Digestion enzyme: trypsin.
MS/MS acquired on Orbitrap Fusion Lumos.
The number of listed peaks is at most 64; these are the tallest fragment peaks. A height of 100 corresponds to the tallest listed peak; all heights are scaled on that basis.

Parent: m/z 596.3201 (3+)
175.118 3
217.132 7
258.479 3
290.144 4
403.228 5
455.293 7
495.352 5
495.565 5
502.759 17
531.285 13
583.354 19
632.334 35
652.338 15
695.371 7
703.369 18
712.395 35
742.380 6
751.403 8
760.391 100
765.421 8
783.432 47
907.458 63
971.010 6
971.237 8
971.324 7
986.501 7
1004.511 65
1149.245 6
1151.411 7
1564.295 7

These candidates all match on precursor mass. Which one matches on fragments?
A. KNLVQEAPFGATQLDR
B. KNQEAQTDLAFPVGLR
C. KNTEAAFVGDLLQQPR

Answer: A (KNLVQEAPFGATQLDR).

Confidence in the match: secure
Labelled peaks: 760.391 y7, 1004.511 y9, 907.458 y8, 783.432 b7, 712.395 b6, 632.334 y5, 583.354 b5, 703.369 y6, 502.759 y9^2+, 531.285 y4, 765.421 b7-18, 695.371 b6-17, 986.501 y9-18, 455.293 b4, 742.380 y7-18, 403.228 y3, 290.144 y2, 175.118 y1